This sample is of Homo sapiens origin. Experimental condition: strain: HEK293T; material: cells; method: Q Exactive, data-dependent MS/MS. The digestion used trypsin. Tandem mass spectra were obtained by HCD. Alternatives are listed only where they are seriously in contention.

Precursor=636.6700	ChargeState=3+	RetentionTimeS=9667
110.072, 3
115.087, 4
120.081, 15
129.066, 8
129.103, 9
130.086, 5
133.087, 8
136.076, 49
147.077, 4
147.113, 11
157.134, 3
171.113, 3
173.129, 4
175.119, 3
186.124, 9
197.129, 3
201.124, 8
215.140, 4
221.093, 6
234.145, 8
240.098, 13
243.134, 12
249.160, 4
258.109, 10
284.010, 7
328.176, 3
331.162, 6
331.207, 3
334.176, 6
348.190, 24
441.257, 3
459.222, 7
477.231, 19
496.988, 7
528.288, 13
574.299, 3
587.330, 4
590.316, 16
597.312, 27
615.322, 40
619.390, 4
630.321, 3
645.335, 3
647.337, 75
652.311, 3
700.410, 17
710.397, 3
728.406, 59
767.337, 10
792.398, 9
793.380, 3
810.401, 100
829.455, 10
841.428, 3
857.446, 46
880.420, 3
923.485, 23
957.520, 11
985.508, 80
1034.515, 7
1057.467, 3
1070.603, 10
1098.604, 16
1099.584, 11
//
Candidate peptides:
#1 RGNLSSLEQIYGLENSK - 99%
Formula: C81H134N24O29
Precursor mass error: +7.0 ppm
Intensity explained: 82%
Bond coverage: 14 of 16
Protein match: Cell cycle checkpoint protein RAD17 (RAD17, O75943)
Location: 66-82
Neutral mass: 1906.988 Da
Marked peaks:
mz,ion
810.401,y7
985.508,b9
647.337,y6
728.406,b7
136.076,imm. Y
857.446,b8
615.322,b6
597.312,b6-18
348.190,y3
923.485,y8
477.231,y4
700.410,a7
590.316,y5
528.288,b5
240.098,internal-EQ-18
243.134,internal-LE
147.113,y1
957.520,a9
258.109,internal-EQ
829.455,a8
129.103,y1-18
201.124,internal-LS
234.145,y2
1034.515,y9-17
459.222,y4-18
221.093,internal-YG
334.176,internal-IYG
331.162,y3-17
130.086,y1-17
587.330,a6
215.140,internal-LE-28
173.129,internal-LS-28
171.113,internal-GL
441.257,b4
793.380,y7-17
710.397,b7-18
328.176,b3